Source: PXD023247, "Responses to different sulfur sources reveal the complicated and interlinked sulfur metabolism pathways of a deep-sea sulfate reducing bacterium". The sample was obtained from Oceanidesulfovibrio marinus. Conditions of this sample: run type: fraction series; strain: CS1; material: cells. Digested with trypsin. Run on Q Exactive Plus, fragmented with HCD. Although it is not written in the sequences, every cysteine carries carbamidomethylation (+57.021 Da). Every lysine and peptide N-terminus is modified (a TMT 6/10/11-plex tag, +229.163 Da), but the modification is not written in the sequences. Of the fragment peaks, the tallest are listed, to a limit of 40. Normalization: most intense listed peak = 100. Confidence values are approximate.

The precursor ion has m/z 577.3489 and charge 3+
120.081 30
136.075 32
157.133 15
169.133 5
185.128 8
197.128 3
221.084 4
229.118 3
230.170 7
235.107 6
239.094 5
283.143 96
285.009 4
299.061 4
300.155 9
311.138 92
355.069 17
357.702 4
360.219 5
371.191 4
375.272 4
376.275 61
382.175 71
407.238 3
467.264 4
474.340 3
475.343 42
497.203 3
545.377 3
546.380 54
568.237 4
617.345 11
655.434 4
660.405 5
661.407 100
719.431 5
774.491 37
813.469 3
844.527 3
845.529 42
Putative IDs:
  TTGQPVVVPVM[+15.9949]K	40%
Precursor neutral mass: 1729.025 Da
Annotation: 376.275 = y1, 719.431 = y4, 360.219 = y4^2, 617.345 = b4, 813.469 = b6, 655.434 = y4-CH4SO, 230.170 = cleaved tag